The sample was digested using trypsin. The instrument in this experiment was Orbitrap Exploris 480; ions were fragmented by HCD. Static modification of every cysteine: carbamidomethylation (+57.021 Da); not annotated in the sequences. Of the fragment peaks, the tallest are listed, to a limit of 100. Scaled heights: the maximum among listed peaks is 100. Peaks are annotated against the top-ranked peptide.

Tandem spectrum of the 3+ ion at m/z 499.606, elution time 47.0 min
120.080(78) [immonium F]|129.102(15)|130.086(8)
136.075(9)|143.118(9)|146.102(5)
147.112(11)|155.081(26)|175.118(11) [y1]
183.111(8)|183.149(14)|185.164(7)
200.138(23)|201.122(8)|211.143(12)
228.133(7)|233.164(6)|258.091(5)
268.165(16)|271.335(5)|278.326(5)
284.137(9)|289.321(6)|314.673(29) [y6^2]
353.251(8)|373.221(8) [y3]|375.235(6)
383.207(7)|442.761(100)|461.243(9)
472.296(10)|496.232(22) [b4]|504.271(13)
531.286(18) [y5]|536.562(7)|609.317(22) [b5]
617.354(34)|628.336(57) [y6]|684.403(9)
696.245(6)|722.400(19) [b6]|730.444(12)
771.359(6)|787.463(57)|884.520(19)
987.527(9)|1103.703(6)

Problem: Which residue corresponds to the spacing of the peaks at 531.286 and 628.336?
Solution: The gap equals 97.050 and corresponds to proline (P), which has a residue mass of 97.053.

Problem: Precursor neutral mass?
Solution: Neutral mass: 1495.796 Da; formula: (m/z − 1.00728) × 3.

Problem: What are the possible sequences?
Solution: {"HMNILLFPGTPTR": "99%"}

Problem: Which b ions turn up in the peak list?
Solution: b4, b5 and b6.

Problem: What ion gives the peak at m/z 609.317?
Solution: Ion: b5. m/z: 609.317. Corresponds to the first 5 residues (HMNIL), charge 1+.

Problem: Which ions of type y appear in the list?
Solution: y1, y3, y5 and y6.

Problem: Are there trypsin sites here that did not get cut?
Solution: None present.